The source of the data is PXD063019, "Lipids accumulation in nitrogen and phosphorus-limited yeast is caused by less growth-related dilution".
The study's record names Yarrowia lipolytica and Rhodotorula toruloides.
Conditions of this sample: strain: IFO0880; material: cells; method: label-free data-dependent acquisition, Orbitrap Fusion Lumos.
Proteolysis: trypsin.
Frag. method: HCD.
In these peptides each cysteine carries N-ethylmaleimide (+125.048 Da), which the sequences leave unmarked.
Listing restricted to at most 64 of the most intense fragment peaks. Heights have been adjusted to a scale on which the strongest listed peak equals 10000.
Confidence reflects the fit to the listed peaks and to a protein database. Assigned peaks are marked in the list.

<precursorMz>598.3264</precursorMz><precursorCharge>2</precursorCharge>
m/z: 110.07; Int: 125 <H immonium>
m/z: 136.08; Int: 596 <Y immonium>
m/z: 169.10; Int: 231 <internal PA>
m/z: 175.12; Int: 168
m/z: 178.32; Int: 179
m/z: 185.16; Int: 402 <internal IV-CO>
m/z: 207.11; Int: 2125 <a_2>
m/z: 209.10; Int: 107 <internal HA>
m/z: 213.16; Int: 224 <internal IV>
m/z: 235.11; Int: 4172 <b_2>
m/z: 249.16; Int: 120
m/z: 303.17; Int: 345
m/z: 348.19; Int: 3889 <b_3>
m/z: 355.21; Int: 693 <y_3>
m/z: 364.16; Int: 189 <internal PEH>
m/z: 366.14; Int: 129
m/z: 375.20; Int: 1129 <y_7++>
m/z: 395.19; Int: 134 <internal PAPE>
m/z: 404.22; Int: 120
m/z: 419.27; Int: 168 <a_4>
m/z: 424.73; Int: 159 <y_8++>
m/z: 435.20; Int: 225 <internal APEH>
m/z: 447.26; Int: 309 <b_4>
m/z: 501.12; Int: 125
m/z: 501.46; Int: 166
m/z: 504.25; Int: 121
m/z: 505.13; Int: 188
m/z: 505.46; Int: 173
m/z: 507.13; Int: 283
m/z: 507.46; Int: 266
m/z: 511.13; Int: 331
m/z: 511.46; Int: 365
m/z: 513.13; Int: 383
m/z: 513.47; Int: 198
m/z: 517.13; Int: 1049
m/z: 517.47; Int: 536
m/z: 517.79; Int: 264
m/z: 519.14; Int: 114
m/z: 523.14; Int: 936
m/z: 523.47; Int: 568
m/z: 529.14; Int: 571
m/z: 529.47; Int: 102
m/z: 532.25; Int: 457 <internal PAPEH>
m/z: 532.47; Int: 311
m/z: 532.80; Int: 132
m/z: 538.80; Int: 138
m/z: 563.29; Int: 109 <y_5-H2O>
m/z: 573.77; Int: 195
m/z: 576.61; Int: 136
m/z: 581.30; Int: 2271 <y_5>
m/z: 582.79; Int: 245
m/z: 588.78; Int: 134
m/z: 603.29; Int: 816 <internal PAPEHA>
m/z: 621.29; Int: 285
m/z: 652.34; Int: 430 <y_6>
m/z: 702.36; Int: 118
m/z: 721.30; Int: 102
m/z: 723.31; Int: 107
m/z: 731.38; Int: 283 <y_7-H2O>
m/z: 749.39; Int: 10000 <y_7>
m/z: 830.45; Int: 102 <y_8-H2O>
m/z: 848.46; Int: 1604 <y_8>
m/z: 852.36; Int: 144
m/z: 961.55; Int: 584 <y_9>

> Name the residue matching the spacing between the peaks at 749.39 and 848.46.
Observed 99.07, residue mass 99.07, matched to valine (V).

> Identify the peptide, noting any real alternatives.
AYIVPAPEHAK (high)

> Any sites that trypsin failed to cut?
Missed cleavages: none.

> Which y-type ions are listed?
y3, y5, y6, y7, y8 and y9.

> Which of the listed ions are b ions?
b2, b3 and b4.

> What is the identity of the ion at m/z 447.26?
Peak m/z 447.26 -> b_4: the first 4 residues (AYIV), charge 1+.